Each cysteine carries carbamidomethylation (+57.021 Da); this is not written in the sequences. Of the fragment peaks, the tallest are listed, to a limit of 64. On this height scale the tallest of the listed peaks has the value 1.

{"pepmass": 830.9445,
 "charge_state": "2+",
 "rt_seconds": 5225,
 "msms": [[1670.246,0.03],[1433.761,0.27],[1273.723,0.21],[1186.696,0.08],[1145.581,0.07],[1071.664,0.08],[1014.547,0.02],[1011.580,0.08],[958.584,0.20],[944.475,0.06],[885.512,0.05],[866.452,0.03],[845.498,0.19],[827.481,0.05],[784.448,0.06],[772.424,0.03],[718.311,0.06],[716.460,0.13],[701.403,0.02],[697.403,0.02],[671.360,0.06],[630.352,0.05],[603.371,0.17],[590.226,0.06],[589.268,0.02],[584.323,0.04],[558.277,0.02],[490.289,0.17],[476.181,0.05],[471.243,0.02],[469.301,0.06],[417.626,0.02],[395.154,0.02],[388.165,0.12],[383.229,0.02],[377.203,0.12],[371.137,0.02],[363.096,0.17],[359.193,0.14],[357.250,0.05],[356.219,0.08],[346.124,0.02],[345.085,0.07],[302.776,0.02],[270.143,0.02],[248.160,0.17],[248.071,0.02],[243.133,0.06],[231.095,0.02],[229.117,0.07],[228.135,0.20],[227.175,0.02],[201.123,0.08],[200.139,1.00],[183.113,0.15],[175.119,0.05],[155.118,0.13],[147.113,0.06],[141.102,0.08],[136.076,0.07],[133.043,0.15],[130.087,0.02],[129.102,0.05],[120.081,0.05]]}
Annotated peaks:
y1 +K	147.113
y2 +T	248.160
y3 +E	377.203
y4 +I	490.289
y5 +L	603.371
y6 +L	716.460
y7 +E	845.498
y8 +L	958.584
y9 +L	1071.664
y10 +D	1186.696
y11 +S	1273.723
y12 +C	1433.761
b2 +NI	228.135
b3 +C	388.165
b5 +SD	590.226
y1-H2O	129.102
y1-NH3	130.087
y3-H2O	359.193
y7-H2O	827.481
b3-NH3	371.137
a2	200.139
internal DL-CO	201.123
internal LL	227.175
internal DL	229.117
internal ET	231.095
internal LE	243.133
internal CS	248.071
internal CSD-H2O	345.085
internal LLE	356.219
internal CSD	363.096
internal LLEL	469.301
internal DLLE	471.243
internal ICSD	476.181
imm C(cam)	133.043
Plausible peptides:
- NICSDLLELLIETK: 99%
Mods: only the fixed ones
Formula: C72H125N17O25S
Monoisotopic mass: 1659.8753 Da
Error: -0.5 ppm
Share of listed intensity explained: 75%
Cleavages seen: 12 of 13
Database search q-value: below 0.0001
Measured neutral mass: 1659.874 Da

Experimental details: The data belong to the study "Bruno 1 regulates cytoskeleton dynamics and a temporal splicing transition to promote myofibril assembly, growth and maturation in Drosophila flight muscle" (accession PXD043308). The sample comes from Drosophila melanogaster. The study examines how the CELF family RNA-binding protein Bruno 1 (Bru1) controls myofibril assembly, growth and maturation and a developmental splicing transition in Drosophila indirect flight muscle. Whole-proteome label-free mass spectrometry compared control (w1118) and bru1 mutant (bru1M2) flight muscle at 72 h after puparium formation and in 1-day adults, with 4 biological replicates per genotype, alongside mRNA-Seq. Sample conditions: material: flight muscle. Digestion of the proteins employed trypsin. These are HCD spectra acquired on Q Exactive HF.